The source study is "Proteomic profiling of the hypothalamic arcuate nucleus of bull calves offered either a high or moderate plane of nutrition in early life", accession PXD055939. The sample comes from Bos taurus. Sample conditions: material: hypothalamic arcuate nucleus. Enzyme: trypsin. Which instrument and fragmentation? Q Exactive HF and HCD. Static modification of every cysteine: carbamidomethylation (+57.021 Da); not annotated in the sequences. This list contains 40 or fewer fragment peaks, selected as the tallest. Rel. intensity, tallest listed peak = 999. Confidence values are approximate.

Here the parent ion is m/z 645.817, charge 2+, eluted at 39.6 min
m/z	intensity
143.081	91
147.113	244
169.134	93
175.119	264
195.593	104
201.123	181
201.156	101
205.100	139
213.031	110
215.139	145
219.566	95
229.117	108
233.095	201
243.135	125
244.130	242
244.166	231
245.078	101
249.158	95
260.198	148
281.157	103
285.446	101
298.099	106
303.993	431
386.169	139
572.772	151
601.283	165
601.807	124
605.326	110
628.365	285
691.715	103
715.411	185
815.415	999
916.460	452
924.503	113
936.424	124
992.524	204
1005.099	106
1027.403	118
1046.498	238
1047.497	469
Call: AATMTPAEEELK (99%)
Mods: none
Elemental formula: C54H91N13O21S
Share of listed intensity explained: 37%
Backbone bonds with an ion: 6 of 11
Protein: Rab3 GTPase-activating protein catalytic subunit (RAB3GAP1, A0A3Q1MFP2)
Organism: Bos taurus
Neutral mass: 1289.619 Da
Peaks accounted for:
| m/z | ion |
|---|---|
| 147.113 | y1 |
| 260.198 | y2 |
| 815.415 | y7 |
| 916.460 | y8 |
| 1047.497 | y9 |
| 143.081 | b2 |
| 244.130 | b3 |
| 601.283 | y11-18^2+ |